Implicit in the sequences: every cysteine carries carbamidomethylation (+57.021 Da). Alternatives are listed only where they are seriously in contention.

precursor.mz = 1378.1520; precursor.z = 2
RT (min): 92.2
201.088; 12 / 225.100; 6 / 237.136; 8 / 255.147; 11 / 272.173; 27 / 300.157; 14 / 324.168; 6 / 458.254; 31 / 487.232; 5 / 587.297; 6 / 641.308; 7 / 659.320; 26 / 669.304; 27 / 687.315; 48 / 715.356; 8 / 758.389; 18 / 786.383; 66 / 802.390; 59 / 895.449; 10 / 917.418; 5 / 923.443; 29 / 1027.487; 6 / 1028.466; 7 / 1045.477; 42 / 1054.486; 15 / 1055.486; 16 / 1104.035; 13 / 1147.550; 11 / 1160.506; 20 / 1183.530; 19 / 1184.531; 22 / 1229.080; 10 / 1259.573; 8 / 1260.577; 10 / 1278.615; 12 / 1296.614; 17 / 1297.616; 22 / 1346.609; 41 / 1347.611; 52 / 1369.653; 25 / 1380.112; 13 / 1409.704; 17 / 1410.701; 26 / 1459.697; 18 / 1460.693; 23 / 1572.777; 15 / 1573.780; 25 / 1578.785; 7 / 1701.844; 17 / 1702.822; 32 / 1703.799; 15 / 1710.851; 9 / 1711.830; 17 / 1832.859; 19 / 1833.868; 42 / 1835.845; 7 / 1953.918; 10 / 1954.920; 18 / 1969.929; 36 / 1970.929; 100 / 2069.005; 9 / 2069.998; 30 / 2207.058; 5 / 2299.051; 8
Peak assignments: 272.173 (y2) | 458.254 (y3) | 587.297 (y4) | 715.356 (y6) | 802.390 (y7) | 917.418 (y8) | 1045.477 (y9) | 1160.506 (y10) | 1259.573 (y11) | 1346.609 (y12) | 1459.697 (y13) | 1572.777 (y14) | 1832.859 (y16) | 1969.929 (y17) | 2069.005 (y18) | 201.088 (b2) | 300.157 (b3) | 687.315 (b6) | 786.383 (b7) | 923.443 (b8) | 1054.486 (b9) | 1183.530 (b10) | 1296.614 (b11) | 1409.704 (b12) | 1953.918 (b17) | 255.147 (y2-NH3) | 641.308 (y5-NH3) | 669.304 (b6-H2O) | 1278.615 (b11-H2O) | 659.320 (a6) | 758.389 (a7) | 895.449 (a8) | 225.100 (internal SH) | 237.136 (internal HV) | 324.168 (internal SHV) | 487.232 (internal VYSH) | 1055.486 (b9 isotope) | 1184.531 (b10 isotope) | 1260.577 (y11 isotope) | 1297.616 (b11 isotope) | 1347.611 (y12 isotope) | 1410.701 (b12 isotope) | 1460.693 (y13 isotope) | 1573.780 (y14 isotope) | 1954.920 (b17 isotope)
Candidates, best first:
1) AEVYSHVHMELISVDQDSGAEWPR, probability 99%
Mass error: +6.8 ppm; Explained intensity: 71%; Cleavages seen: 18 of 23; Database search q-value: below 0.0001; Stretches of unproven order: A1-E2, Y4-H6, G19-A20, P23-R24

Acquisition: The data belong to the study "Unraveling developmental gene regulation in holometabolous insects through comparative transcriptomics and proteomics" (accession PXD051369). The biological source of the sample is Bombyx mori. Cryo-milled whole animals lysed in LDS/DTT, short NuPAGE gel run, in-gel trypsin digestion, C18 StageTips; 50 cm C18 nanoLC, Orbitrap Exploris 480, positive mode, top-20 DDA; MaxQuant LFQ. Proteolytic enzyme: trypsin. The spectra come from Orbitrap Exploris 480, and fragmentation was by HCD.